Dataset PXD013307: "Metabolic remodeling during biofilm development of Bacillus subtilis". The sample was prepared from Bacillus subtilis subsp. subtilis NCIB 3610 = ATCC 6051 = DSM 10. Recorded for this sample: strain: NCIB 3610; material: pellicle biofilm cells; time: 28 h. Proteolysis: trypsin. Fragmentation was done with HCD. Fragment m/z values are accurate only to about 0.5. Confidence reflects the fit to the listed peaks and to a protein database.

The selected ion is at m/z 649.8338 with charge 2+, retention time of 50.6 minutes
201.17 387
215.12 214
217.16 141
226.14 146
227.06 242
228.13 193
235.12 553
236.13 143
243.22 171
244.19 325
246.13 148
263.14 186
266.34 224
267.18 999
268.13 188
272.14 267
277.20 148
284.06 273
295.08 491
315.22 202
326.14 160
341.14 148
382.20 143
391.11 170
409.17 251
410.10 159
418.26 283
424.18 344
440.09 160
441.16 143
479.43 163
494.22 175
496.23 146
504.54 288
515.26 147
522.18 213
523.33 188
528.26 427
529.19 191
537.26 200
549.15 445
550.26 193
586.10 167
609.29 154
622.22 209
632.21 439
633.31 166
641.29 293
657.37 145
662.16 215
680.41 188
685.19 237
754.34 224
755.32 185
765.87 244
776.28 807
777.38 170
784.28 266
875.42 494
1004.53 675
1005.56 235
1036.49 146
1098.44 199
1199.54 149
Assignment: FFEVNIMSGVR
Estimated probability: 0.99
Other candidates: -
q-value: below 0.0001; Protein: Uncharacterized oxidoreductase YvaG (yvaG, O32229); Neutral mass: 1297.653 Da
Identified fragments: {"267.18": "a2", "277.20": "b2-H2O", "295.08": "b2", "418.26": "y4", "424.18": "b3", "549.15": "y5", "550.26": "y5 iso1", "662.16": "y6", "776.28": "y7", "777.38": "y7 iso1", "875.42": "y8", "1004.53": "y9", "1005.56": "y9 iso1"}